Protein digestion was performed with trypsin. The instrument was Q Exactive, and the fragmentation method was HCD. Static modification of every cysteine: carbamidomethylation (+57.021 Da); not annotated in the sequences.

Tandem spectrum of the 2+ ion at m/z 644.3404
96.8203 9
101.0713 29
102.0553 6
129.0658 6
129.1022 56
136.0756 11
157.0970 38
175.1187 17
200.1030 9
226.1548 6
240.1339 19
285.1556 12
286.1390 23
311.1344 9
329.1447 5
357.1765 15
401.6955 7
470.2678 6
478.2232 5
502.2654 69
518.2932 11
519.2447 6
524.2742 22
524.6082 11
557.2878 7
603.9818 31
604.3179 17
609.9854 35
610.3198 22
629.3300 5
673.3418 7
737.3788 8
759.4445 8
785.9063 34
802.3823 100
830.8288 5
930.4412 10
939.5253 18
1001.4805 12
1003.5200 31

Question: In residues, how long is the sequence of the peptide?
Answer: The peptide is 11 residues long.

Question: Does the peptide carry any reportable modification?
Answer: Yep: oxidation on M5.

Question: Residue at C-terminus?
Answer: Arginine (R)

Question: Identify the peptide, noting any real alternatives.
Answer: VGQPM[Oxidation]QITIER - 99%

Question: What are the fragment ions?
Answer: {"101.0713": "immonium Q", "102.0553": "immonium E", "129.1022": "a2", "157.0970": "b2", "175.1187": "y1", "285.1556": "b3", "470.2678": "y8-CH4SO++", "502.2654": "y8++", "518.2932": "y4", "557.2878": "y9-H2O++", "939.5253": "y8-CH4SO", "1003.5200": "y8"}
Likely also present: GVEAQPWTQDR, 2+, precursor 643.81. Ions: b3 286.1390, b4 357.1765, y6 802.3823, y7 930.4412, y8 1001.4805